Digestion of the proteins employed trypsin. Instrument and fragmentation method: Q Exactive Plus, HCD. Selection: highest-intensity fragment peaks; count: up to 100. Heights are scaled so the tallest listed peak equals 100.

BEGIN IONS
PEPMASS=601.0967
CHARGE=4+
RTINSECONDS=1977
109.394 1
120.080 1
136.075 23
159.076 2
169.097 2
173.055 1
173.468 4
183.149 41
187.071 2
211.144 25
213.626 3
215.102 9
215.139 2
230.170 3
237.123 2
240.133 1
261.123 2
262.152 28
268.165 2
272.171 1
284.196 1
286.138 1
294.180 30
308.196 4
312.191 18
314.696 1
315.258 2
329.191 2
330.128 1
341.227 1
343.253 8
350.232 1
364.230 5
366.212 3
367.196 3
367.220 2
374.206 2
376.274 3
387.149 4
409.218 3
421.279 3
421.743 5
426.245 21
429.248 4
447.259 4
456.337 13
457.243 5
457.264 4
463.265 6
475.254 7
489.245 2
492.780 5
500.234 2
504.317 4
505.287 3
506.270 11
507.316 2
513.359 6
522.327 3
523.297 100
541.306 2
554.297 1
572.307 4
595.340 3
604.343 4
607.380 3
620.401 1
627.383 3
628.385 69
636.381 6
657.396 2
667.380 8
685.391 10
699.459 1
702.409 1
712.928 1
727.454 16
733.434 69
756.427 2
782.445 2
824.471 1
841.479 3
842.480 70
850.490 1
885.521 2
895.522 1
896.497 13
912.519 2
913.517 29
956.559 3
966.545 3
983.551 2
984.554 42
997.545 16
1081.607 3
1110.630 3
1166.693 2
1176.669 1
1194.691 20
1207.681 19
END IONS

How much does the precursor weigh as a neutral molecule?
By the relation M = (m/z − 1.00728) × 4, M is 2400.358 Da.

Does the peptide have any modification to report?
Yes, the peptide has a TMT 6/10/11-plex tag on the N-terminus.

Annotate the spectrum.
y2 +PR	272.171
y3 +G	329.191
y4 +P	426.245
y4++	213.626
y5 +P	523.297
y5++	262.152
y6 +I	636.381
y7 +P	733.434
y7++	367.220
y8 +Y	896.497
y9 +T	997.545
y10 +L	1110.630
y11 +P	1207.681
y11++	604.343
b1 +(tmt)-L	343.253
b2 +I	456.337
b3 +G	513.359
b4 +D	628.385
b5 +V	727.454
b6 +D	842.480
b7 +A	913.517
b8 +A	984.554
b9 +P	1081.607
b10 +I	1194.691
y4-NH3	409.218
y5-NH3	506.270
y11-H2O++	595.340
b6-H2O	824.471
b8-H2O	966.545
b10-H2O	1176.669
a1	315.258
a5	699.459
a7	885.521
a8	956.559
a10	1166.693
internal-DA-CO	159.076
internal-AP	169.097
internal-GD	173.055
internal-PI-CO	183.149
internal-DA	187.071
internal-PI	211.144
internal-DV	215.102
internal-LT	215.139
internal-AAP	240.133
internal-YP	261.123
internal-IGD	286.138
internal-PLT-H2O	294.180
internal-PIP	308.196
internal-PLT	312.191
internal-DVD	330.128
internal-YPI	374.206
internal-GDVD	387.149
internal-PIPL	421.279
internal-PLTY	475.254
internal-PIPLT	522.327
internal-PLTYP	572.307
internal-PIPLTY	685.391
Imm-Y	136.075
tag ion	230.170

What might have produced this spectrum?
(tmt)-LIGDVDAAPIPLTYPIPPGPR (confidence 99%)

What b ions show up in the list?
b1, b2, b3, b4, b5, b6, b7, b8, b9 and b10.

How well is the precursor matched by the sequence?
Error in ppm: -1.8 (calculated m/z 601.0978).

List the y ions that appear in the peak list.
y2, y3, y4, y5, y6, y7, y8, y9, y10 and y11.